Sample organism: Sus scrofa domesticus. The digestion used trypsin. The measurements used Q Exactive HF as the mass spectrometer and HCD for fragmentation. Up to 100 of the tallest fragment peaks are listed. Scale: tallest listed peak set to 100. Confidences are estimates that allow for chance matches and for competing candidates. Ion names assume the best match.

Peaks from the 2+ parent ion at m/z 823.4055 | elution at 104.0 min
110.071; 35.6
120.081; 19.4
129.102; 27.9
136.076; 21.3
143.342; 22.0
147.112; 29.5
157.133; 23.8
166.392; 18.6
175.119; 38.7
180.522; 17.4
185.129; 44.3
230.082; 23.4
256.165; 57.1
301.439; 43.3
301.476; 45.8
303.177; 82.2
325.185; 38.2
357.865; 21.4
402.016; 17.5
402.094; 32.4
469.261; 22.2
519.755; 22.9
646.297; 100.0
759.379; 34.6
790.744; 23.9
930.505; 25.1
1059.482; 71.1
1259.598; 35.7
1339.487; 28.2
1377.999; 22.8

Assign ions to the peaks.
157.13 (a2), 175.12 (y1), 185.13 (b2), 256.17 (b3), 303.18 (y2), 646.30 (y5), 759.38 (y6), 1059.48 (y9), 1259.60 (y11)

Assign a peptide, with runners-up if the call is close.
AIAMSLGQDIPMDQR
Confidence in the match: firm, 99%

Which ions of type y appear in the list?
y1, y2, y5, y6, y9 and y11.

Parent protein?
E3 ubiquitin-protein ligase HUWE1 (HUWE1, A0A4X1V1Y8), residues 1419 to 1433 (not unique: other genes encoding it, 5).

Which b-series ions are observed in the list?
b2 and b3.

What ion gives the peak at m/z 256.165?
At m/z 256.165 the ion is b3, which denotes the first 3 residues (AIA), charge 1+.